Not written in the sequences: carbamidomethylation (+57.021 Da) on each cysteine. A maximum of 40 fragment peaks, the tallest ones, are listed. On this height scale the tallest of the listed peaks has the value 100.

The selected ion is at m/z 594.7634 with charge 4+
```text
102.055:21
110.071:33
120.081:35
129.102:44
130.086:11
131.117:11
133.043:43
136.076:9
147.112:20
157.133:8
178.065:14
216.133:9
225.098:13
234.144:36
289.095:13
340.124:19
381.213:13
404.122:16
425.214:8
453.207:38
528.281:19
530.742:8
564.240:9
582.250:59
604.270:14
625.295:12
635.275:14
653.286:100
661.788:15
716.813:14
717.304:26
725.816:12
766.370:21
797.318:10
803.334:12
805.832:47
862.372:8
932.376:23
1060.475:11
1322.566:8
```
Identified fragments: 147.112 -> y1, 234.144 -> y2, 381.213 -> y3, 528.281 -> y4, 803.334 -> y6, 932.376 -> y7, 1060.475 -> y8, 530.742 -> y8++, 604.270 -> y9++, 1322.566 -> y10, 661.788 -> y10++, 725.816 -> y11++, 805.832 -> y12++, 862.372 -> y13++, 225.098 -> b2, 340.124 -> b3, 453.207 -> b4, 582.250 -> b5, 653.286 -> b6, 766.370 -> b7, 129.102 -> y1-H2O, 130.086 -> y1-NH3, 216.133 -> y2-H2O, 625.295 -> y5-H2O, 716.813 -> y11-H2O++, 717.304 -> y11-NH3++, 797.318 -> y12-NH3++, 564.240 -> b5-H2O, 635.275 -> b6-H2O, 425.214 -> a4, 289.095 -> int. CQ, 404.122 -> int. CQD, 102.055 -> imm. E, 110.071 -> imm. H, 120.081 -> imm. F, 133.043 -> imm. C(cam)
Suggested sequence: HSDLEALCQDFKECDFFSK
Confidence: 99%
Modifications: only the fixed ones
Matched intensity: 95%
Backbone bonds with an ion: 16 of 18
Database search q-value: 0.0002
Source protein: Bridge-like lipid transfer protein family member 3B (Bltp3b, A2RSJ4)
Protein's organism: Mus musculus
Residues the ladder does not order: H1-S2, C14-D15

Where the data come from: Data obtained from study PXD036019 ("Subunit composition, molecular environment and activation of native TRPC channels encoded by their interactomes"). Species in the dataset: Mus musculus and Rattus norvegicus. The sample: material: brain plasma membrane-enriched fraction; genotype: TRPC1 knockout; treatment: affinity purification with anti-TRPC1 antibodies (1A+1B); extract: solubilised in ComplexioLyte CL-91. The protease here was trypsin.